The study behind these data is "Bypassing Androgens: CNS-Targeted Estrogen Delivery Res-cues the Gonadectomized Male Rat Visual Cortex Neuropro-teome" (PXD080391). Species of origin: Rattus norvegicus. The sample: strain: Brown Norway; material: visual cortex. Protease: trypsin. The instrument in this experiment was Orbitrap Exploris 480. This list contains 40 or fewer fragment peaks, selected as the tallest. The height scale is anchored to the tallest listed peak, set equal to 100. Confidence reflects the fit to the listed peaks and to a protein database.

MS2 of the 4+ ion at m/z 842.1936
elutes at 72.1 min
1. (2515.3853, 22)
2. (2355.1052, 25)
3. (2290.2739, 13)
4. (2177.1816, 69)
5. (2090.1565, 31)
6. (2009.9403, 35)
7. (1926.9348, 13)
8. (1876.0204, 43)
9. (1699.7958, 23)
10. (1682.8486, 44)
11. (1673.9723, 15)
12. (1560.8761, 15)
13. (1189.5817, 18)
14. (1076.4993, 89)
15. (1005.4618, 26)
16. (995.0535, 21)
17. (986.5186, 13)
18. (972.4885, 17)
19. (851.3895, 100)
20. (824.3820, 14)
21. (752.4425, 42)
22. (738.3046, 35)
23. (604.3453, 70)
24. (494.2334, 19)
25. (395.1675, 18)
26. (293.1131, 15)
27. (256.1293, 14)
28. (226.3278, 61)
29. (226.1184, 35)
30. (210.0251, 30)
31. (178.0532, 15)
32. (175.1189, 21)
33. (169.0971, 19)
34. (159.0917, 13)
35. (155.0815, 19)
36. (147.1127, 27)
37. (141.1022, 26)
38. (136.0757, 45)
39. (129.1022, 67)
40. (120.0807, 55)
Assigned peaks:
mz,ion
147.1127,y1
604.3453,y5
1560.8761,y13
1673.9723,y14
1876.0204,y16
995.0535,y17++
2090.1565,y18
2177.1816,y19
2290.2739,y20
2515.3853,y23
395.1675,b4
494.2334,b5
738.3046,b7
851.3895,b8
1005.4618,b10
1076.4993,b11
1189.5817,b12
129.1022,y1-H2O
155.0815,internal-PG
226.1184,internal-PGA
120.0807,F immonium
Potential peptides:
1) AADHVEDLPGALSTLSDLHAHKLRVDPVNFK | 90%
Modified residues: none | Share of listed intensity explained: 62% | Backbone bonds with an ion: 14 of 30 | Neutral mass: 3364.745 Da